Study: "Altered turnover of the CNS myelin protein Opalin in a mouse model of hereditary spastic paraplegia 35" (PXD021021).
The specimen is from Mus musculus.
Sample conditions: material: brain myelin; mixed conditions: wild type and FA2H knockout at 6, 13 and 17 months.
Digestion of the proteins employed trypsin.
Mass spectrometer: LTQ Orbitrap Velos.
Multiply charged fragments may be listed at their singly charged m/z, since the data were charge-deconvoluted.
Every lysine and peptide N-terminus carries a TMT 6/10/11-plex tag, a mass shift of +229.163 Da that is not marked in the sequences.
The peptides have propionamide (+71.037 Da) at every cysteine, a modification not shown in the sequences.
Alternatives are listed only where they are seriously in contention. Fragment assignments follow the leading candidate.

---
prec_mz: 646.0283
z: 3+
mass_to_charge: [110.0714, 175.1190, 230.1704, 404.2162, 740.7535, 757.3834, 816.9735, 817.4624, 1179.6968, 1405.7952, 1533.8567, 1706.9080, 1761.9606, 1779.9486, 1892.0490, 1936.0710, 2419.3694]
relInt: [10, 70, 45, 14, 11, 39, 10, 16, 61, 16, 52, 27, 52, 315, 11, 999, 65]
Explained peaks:
ion	m/z
y1 +R	175.1190
y6	757.3834
b1 +C	404.2162
b6	1179.6968
b8 +PE	1405.7952
b9 +Q	1533.8567
b11 +VE	1761.9606
p	1936.0710
cleaved tag	230.1704
Ranked matches:
  CFTGLKPEQVER | confident
Modified residues: only the fixed ones
Molecular formula: C80[13C]8H144N20[15N]2O24S
Explained intensity: 74%
Backbone bonds with an ion: 5 of 11
Source protein: Aspartate aminotransferase, mitochondrial (Got2, P05202)
Protein positions: 382-393
Residues whose order the peaks leave open: F2-K6, P7-E8, V10-E11